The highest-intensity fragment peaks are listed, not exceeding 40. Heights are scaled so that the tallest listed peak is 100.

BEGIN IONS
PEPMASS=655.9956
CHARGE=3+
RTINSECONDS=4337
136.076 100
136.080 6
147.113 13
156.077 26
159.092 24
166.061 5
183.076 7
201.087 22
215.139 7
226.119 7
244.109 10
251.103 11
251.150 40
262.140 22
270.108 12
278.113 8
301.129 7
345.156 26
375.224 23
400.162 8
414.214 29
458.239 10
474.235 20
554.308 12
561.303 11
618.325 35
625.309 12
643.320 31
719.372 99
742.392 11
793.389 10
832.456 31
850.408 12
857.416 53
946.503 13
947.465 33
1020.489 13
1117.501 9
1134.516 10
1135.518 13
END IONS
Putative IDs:
1) IHYAGTVDYNITGWLDK | high, 99%
Modified residues: none | Formula: C91H132N22O27 | Calculated monoisotopic mass: 1964.9632 Da | Precursor error: +0.9 ppm | Matched intensity: 78% | Protein match: Myosin-2 (Myh2, G3UW82) | Species: Mus musculus | Measured neutral mass: 1964.965 Da | Peptide ends: one end was not made by the enzyme | Order not shown by the fragments: I1-H2, A4-T6
Fragment ions:
mz,ion
147.113,y1
262.140,y2
375.224,y3
561.303,y4
618.325,y5
719.372,y6
832.456,y7
946.503,y8
251.150,b2
414.214,b3
643.320,b6
742.392,b7
857.416,b8
1020.489,b9
1134.516,b10
625.309,b6-H2O
1117.501,b10-NH3
215.139,internal-IT
244.109,internal-GW
278.113,internal-YN
301.129,internal-HY
345.156,internal-TGW
458.239,internal-ITGW
136.076,immonium Y
159.092,immonium W
1135.518,b10 iso1

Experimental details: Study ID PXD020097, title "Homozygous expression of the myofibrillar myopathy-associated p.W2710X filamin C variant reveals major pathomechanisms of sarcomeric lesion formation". In terms of species, the sample is from Mus musculus. The sample: material: soleus muscle fiber sarcoplasm, laser-microdissected; extract: tryptic digest. The digesting enzyme was trypsin. MS used: Q Exactive.